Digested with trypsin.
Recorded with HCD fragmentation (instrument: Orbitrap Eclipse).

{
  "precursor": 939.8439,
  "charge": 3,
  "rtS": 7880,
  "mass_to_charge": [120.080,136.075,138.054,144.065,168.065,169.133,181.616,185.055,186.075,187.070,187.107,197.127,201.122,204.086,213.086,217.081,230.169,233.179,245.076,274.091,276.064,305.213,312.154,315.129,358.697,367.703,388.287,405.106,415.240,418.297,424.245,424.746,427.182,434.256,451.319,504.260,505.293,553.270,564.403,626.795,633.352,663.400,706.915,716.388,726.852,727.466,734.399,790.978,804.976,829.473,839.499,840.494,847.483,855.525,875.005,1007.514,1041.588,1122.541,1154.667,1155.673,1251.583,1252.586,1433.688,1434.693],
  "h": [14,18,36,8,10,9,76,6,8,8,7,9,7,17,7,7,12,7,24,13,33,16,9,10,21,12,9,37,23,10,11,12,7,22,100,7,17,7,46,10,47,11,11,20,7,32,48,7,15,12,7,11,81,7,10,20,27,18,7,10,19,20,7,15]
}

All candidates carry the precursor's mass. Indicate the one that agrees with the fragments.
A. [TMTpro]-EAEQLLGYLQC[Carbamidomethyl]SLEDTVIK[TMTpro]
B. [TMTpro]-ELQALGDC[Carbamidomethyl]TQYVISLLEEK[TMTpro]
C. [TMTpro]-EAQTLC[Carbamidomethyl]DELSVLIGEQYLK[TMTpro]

C
Number of matched b and y ions: 4 for A, 2 for B and 14 for C.

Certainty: 99%
Assignments:
* 136.08 = imm Y
* 187.07 = GE internal
* 187.11 = SV internal
* 201.12 = LS internal
* 217.08 = DE-CO internal
* 245.08 = DE internal
* 276.06 = C[Carbamidomethyl]D internal
* 305.21 = cleaved tag
* 315.13 = GEQ internal
* 405.11 = C[Carbamidomethyl]DE internal
* 434.26 = b(1)
* 451.32 = y(1)
* 505.29 = b(2)
* 564.40 = y(2)
* 633.35 = b(3)
* 716.39 = b(4)-H2O
* 727.47 = y(3)
* 734.40 = b(4)
* 829.47 = b(5)-H2O
* 847.48 = b(5)
* 855.53 = y(4)
* 1007.51 = b(6)
* 1041.59 = y(6)
* 1122.54 = b(7)
* 1154.67 = y(7)
* 1155.67 = y(7) M+1
* 1251.58 = b(8)
* 1252.59 = b(8) M+1
* 1433.69 = b(10)-H2O